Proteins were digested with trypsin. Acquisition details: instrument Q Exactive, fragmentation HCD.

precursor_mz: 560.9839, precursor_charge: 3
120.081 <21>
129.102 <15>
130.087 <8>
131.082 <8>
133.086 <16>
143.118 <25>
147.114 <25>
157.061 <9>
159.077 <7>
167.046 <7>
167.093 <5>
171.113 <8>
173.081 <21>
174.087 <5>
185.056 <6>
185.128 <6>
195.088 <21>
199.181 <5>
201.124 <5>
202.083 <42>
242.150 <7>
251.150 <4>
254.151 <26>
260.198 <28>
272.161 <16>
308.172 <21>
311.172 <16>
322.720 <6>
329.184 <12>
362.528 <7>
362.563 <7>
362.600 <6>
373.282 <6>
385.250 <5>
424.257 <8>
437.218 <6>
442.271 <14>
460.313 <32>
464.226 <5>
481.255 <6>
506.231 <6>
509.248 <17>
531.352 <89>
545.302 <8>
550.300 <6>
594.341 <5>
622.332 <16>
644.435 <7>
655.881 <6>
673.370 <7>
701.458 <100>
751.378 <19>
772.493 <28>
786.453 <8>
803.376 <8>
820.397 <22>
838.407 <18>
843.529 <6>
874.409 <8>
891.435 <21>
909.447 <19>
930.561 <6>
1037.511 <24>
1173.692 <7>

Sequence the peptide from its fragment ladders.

Neutral precursor mass: 1679.930 Da, from m/z 560.9839 at charge 3+.

Starting from water plus a proton (19.018), the y series reads from the C-terminus:
y1 147.114: +128.096 = K
y2 260.198: +113.084 = L/I
y3 373.282: +113.084 = L/I
y4 460.313: +87.031 = S
y5 531.352: +71.039 = A
y6 644.435: +113.083 = L/I
y7 701.458: +57.023 = G
y8 772.493: +71.035 = A
y9 843.529: +71.036 = A
y10 930.561: +87.032 = S
Going from the last y ion to the whole peptide (MH+): 750.38 = an unassigned stretch

b series (read from the N-terminus; start 1.007, a proton):
b2 202.083: +201.076 = a gap that may be N + S (this step gives no order)
b? 509.248: +307.165 = an unassigned stretch
b? 622.332: +113.084 = L/I
b? 751.378: +129.046 = E
b? 838.407: +87.029 = S
b? 909.447: +71.040 = A
b? 1037.511: +128.064 = a gap that may be Q, or A + G (this step gives no order)

That gives (201.076 Da)(307.165 Da)LESAAGLASLLK; these steps do not settle the rest. L is written for L/I.

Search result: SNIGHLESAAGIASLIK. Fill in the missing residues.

SN weighs 201.075, for the gap of 201.076.
IGH weighs 307.164, for the gap of 307.165.
Calculated mass 1679.921 Da; observed 1679.930 Da.

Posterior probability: 99%
Identified fragments:
| m/z | ion |
|---|---|
| 129.102 | y_1-H2O |
| 130.087 | y_1-NH3 |
| 131.082 | SA-CO internal |
| 143.118 | IG-CO internal |
| 147.114 | y_1 |
| 159.077 | SA internal |
| 167.093 | GH-CO internal |
| 171.113 | IG internal |
| 174.087 | a_2 |
| 185.056 | b_2-NH3 |
| 185.128 | IA internal |
| 195.088 | GH internal |
| 201.124 | SL internal |
| 202.083 | b_2 |
| 242.150 | AGI internal |
| 251.150 | HL internal |
| 254.151 | IAS-H2O internal |
| 260.198 | y_2 |
| 272.161 | IAS internal |
| 308.172 | IGH internal |
| 322.720 | y_6++ |
| 329.184 | GIAS internal |
| 373.282 | y_3 |
| 437.218 | GHLE internal |
| 460.313 | y_4 |
| 481.255 | a_5 |
| 509.248 | b_5 |
| 531.352 | y_5 |
| 594.341 | a_6 |
| 622.332 | b_6 |
| 644.435 | y_6 |
| 701.458 | y_7 |
| 751.378 | b_7 |
| 772.493 | y_8 |
| 820.397 | b_8-H2O |
| 838.407 | b_8 |
| 843.529 | y_9 |
| 891.435 | b_9-H2O |
| 909.447 | b_9 |
| 930.561 | y_10 |
| 1037.511 | b_11 |